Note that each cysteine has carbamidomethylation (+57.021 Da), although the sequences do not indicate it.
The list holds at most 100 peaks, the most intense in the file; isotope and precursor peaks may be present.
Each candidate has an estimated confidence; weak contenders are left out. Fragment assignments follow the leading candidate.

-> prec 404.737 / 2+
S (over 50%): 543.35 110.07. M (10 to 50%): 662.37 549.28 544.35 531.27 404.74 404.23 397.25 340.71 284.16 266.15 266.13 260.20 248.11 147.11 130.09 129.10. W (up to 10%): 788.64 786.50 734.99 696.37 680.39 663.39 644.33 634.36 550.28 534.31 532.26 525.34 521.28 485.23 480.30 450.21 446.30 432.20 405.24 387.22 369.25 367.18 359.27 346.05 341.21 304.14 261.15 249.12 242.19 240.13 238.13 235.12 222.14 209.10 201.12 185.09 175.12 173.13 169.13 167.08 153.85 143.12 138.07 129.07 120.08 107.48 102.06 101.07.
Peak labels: 101.07 [a2], 110.07 [H immonium], 129.07 [b2], 129.10 [y1-H2O], 130.09 [y1-NH3], 147.11 [y1], 167.08 [PS-H2O internal], 185.09 [PS internal], 209.10 [AH internal], 235.12 [HP internal], 238.13 [a3], 242.19 [y2-H2O], 248.11 [b3-H2O], 260.20 [y2], 266.13 [b3], 266.15 [PSV-H2O internal], 284.16 [PSV internal], 340.71 [y6++], 341.21 [y6++ 13C], 359.27 [y3], 397.25 [PSVL internal], 404.74 [p++], 405.24 [p++ 13C], 432.20 [b5-H2O], 446.30 [y4], 450.21 [b5], 521.28 [a6], 525.34 [y5-H2O], 531.27 [b6-H2O], 543.35 [y5], 544.35 [y5 13C], 549.28 [b6], 550.28 [b6 13C], 634.36 [a7], 662.37 [b7], 663.39 [y6-NH3]
Leading candidate: GAHPSVLK, probability 99%
Elemental formula: C36H61N11O10 | Monoisotopic mass: 807.4603 Da | Bond coverage: 6 of 7 | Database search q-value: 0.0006 | Peptide ends: one end was not made by the enzyme | Order not fixed by the main ion series: G1-A2

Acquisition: The sample was digested using trypsin. Acquired with HCD fragmentation.